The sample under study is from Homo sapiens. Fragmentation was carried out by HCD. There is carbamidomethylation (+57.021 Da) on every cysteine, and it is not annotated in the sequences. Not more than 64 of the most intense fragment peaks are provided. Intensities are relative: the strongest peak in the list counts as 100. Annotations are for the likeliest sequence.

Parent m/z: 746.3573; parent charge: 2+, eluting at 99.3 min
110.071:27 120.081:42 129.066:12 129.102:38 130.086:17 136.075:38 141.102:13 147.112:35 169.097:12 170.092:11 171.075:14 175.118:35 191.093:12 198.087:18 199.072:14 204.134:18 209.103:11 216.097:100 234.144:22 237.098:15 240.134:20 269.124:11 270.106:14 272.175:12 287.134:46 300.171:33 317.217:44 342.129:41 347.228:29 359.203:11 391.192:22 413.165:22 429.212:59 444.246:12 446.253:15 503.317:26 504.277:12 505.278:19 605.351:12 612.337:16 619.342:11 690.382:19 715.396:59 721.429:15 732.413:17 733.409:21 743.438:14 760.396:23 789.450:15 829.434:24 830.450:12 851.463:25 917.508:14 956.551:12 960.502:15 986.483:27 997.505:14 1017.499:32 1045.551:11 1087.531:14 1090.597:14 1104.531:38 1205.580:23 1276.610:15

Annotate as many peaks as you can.
147.112 -> y1, 234.144 -> y2, 347.228 -> y3, 503.317 -> y5, 715.396 -> y7, 829.434 -> y8, 1017.499 -> y10, 1104.531 -> y11, 1205.580 -> y12, 1276.610 -> y13, 216.097 -> b2, 287.134 -> b3, 129.102 -> y1-H2O, 130.086 -> y1-NH3, 198.087 -> b2-H2O, 199.072 -> b2-NH3, 269.124 -> b3-H2O, 270.106 -> b3-NH3

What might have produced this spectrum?
TNATSGMNPDGVLSK
P(correct): 0.99